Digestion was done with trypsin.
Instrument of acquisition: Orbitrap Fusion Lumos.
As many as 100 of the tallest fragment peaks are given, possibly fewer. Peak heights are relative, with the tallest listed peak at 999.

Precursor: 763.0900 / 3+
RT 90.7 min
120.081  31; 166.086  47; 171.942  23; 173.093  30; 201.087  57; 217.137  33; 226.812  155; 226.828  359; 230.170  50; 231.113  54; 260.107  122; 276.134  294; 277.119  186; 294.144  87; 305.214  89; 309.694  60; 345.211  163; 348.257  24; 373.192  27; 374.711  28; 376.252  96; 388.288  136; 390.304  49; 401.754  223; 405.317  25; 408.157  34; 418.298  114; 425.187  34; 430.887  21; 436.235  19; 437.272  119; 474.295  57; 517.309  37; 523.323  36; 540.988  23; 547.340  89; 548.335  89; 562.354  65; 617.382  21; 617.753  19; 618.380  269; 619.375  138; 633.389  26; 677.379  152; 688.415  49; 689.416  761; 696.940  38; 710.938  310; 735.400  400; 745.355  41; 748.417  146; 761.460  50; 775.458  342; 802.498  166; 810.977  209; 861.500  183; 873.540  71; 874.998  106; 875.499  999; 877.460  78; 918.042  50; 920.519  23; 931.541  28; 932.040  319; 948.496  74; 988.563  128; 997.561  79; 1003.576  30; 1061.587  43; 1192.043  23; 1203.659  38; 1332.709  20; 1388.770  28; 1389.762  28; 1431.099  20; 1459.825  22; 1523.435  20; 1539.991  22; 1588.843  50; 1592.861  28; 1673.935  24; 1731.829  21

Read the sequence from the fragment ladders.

Precursor m/z 763.0900, charge 3+, neutral mass 2286.248 Da.

y ions in order from the C-terminus, measured from water plus a proton (19.018):
y1 166.086: +147.068 = F
y2 294.144: +128.058 = Q
y3 425.187: +131.043 = M
The gap from the last y ion to the whole peptide (MH+) is 1862.07, which corresponds to a gap of unknown composition

b ladder as read from the N-terminus, with a proton (1.007) as the base:
b1 418.298: +417.291 = L/I with the terminal +304.21
b2 547.340: +129.042 = E
b3 618.380: +71.040 = A
b4 689.416: +71.036 = A
b5 802.498: +113.082 = L/I
b6 873.540: +71.042 = A
b7 988.563: +115.023 = D

Between the cleavages of b 988.563 and y 425.187, by the precursor mass: 874.51 = a gap of unknown composition

Sequence with mass gaps: (tmtpro)-LEAALAD(874.51 Da)MQF. Any L could be I.

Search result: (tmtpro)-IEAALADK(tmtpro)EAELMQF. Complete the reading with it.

Gap 874.51 -> K(tmtpro)EAEL (874.508)
Total: 2286.243 Da calculated, 2286.248 Da from the precursor.

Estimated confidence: near certain
Identified fragments: {"y1": 166.086, "y2": 294.144, "y3": 425.187, "b1": 418.298, "b2": 547.340, "b3": 618.380, "b4": 689.416, "b5": 802.498, "b6": 873.540, "b7": 988.563, "b8²⁺": 710.938, "b9²⁺": 775.458, "b10²⁺": 810.977, "b11²⁺": 875.499, "b12²⁺": 932.040, "b13²⁺": 997.561, "b14²⁺": 1061.587, "y2-H2O": 276.134, "y2-NH3": 277.119, "y3-NH3": 408.157, "a1": 390.304, "internal EA-CO": 173.093, "internal EA": 201.087, "internal MQ": 260.107, "internal LMQ": 373.192, "internal DK(tmtpro)": 548.335, "internal K(tmtpro)E": 562.354, "internal ADK(tmtpro)": 619.375, "internal K(tmtpro)EA": 633.389, "internal DK(tmtpro)E": 677.379, "internal ADK(tmtpro)E": 748.417, "Imm-F": 120.081, "tag ion": 305.214}